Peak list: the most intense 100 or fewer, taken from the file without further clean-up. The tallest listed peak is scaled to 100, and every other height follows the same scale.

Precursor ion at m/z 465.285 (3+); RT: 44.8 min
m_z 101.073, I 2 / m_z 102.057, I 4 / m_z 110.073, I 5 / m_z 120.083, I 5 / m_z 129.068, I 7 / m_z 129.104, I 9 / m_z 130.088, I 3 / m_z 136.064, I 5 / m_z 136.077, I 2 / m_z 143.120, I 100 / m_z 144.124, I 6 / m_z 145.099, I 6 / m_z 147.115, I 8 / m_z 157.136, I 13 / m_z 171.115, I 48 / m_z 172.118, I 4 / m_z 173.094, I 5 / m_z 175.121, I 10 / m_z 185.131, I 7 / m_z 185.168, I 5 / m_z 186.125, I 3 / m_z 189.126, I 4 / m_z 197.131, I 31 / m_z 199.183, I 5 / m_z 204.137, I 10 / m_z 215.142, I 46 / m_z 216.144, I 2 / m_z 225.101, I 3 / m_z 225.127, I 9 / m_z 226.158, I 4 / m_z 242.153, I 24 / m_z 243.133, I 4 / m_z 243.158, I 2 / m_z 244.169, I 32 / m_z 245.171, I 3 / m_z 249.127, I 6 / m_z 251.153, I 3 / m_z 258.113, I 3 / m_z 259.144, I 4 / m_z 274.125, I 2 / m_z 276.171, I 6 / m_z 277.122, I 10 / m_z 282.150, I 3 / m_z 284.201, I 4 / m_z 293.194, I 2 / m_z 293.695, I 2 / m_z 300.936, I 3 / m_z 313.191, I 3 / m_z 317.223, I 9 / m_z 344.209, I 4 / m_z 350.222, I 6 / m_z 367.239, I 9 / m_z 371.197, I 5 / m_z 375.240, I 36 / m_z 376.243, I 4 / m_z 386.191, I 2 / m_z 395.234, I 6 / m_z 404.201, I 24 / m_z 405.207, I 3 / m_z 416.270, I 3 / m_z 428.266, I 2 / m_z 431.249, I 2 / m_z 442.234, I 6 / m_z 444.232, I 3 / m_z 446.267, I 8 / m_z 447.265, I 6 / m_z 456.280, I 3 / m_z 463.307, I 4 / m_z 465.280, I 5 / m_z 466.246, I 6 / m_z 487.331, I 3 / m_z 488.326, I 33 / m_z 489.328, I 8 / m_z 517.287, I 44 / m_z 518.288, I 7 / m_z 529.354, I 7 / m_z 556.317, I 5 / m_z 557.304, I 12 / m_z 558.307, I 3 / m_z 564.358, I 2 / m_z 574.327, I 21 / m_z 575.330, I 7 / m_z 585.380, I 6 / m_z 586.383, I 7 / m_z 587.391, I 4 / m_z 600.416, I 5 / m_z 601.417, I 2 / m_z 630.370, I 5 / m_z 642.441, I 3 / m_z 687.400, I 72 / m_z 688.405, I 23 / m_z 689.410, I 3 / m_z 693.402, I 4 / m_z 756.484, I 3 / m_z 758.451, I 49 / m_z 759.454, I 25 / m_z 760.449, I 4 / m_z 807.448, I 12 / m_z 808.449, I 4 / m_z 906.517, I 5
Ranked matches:
* VLHLTENVIVTR	probable, 90%
Modified residues: none; Formula: C62H108N18O18; Theoretical neutral mass: 1392.8089 Da; Intensity explained: 15%; Organism: Leuconostoc gasicomitatum
Interpreted peaks:
y3	375.240
y4	488.326
b7	807.448
y1	175.121
y4 isotope	489.328
y2	276.171
b3	350.222
a2	185.168
b8	906.517
immonium H	110.073
p+++	465.280
y2-NH3	259.144
immonium E	102.057
y3 isotope	376.243
b6	693.402
b7 isotope	808.449
b4	463.307
b5	564.358
Further peaks fit a co-eluting peptide: GLALQELGK, 2+, precursor 464.78. Ions: y1 147.115, b2 171.115, y2 204.137, b3 242.153, y3 317.223, y4 446.267, y5 574.327, y7 758.451

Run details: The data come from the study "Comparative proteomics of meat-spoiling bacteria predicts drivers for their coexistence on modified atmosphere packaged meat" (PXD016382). Sample conditions: material: bacterial cells; medium: meat simulation medium; time: exponential growth phase. Peptides were generated by digestion with trypsin. The peptide ions were fragmented by HCD; the mass spectrometer was Q Exactive HF-X.